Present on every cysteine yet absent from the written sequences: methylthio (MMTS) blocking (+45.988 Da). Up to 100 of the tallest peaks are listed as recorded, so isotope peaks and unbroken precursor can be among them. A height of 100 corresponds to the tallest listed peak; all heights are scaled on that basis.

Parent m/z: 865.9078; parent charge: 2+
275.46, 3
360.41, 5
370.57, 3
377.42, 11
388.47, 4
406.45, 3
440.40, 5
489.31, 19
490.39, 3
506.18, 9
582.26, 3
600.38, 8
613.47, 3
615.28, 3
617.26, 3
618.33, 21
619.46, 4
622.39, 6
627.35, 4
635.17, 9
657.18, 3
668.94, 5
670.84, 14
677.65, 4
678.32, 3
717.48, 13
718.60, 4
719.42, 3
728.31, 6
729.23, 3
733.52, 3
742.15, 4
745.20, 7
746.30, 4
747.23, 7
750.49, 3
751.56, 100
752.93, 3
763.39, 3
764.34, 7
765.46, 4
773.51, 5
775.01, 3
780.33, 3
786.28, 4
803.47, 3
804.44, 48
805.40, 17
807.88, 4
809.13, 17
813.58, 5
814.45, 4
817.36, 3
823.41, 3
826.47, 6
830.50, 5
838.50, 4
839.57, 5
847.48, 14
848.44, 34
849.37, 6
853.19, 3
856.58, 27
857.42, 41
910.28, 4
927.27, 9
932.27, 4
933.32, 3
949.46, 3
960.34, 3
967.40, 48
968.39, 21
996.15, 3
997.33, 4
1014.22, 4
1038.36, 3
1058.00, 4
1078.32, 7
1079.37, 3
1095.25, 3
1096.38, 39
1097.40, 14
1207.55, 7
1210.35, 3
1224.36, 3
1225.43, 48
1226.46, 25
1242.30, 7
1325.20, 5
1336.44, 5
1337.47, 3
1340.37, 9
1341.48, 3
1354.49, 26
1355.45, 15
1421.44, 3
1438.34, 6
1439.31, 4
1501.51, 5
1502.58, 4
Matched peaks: 751.56 = y12 2+; 967.40 = y8; 1225.43 = y10; 804.44 = y7; 1096.38 = y9; 856.58 = parent-H2O 2+; 1354.49 = y11; 1226.46 = y10 isotope; 618.33 = y5; 968.39 = y8 isotope; 489.31 = y4; 805.40 = y7 isotope; 809.13 = y13 2+; 1355.45 = y11 isotope; 1097.40 = y9 isotope; 717.48 = y6; 927.27 = b7; 635.17 = b5; 506.18 = b4; 600.38 = y5-H2O; 764.34 = b6; 1242.30 = b10; 747.23 = b6-NH3; 1207.55 = y10-H2O; 1014.22 = b8; 718.60 = y6 isotope; 765.46 = b6 isotope; 619.46 = y5 isotope; 910.28 = b7-NH3; 997.33 = b8-NH3; 949.46 = y8-H2O; 617.26 = b5-H2O; 1224.36 = b10-H2O; 490.39 = y4 isotope
Best hit: NDFEEEYSVETIKK (confident)
PTMs: none; Formula: C76H115N17O29; Share of listed intensity explained: 62%; Bonds covered: 10 of 13; Source protein: Protein disulfide-isomerase (BEMITA_LOCUS9406, A0A9P0AFJ2); Observed mass: 1729.801 Da

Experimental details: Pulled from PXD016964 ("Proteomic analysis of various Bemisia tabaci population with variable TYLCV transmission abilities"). Material from Bemisia tabaci was analysed. Conditions of this sample: material: whole adult insects; medium: cotton seedlings. Protease: trypsin. The instrument was LTQ Orbitrap Velos. MS2 resolution: low (0.5 m/z tolerance).